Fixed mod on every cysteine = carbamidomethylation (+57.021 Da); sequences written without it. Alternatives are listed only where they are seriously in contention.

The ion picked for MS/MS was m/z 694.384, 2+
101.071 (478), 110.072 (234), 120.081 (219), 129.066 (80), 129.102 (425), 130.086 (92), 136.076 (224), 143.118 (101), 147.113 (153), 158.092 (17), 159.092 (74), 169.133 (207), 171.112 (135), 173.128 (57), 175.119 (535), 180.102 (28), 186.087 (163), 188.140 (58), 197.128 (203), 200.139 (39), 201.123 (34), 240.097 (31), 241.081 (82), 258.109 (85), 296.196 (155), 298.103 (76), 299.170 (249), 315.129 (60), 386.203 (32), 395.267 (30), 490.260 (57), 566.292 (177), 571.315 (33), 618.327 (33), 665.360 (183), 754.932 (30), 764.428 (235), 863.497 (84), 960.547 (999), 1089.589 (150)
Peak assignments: 175.119 (y1 +R), 566.292 (y4 +YLD), 665.360 (y5 +V), 764.428 (y6 +V), 863.497 (y7 +V), 960.547 (y8 +P), 1089.589 (y9 +E), 171.112 (b2 +LG), 299.170 (b3 +Q), 158.092 (y1-NH3), 386.203 (y3-NH3), 143.118 (a2), 169.133 (PV-CO internal), 186.087 (GQ internal), 197.128 (PV internal), 240.097 (QE-H2O internal), 258.109 (QE internal), 296.196 (PVV internal), 315.129 (GQE internal), 395.267 (PVVV internal), 101.071 (Imm-Q), 136.076 (Imm-Y)
Interpretation: LGQEPVVVYLDR
Reliability: 0.99
Other candidates: none found
Modified residues: none; Chemical formula: C63H102N16O19; Bond coverage: 8 of 11; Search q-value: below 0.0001; Order not fixed by the main ion series: L1-G2, Y9-D11

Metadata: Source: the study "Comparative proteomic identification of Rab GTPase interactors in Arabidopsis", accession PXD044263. The origin of the sample is Arabidopsis thaliana. The digesting enzyme was trypsin. Spectra from Q Exactive.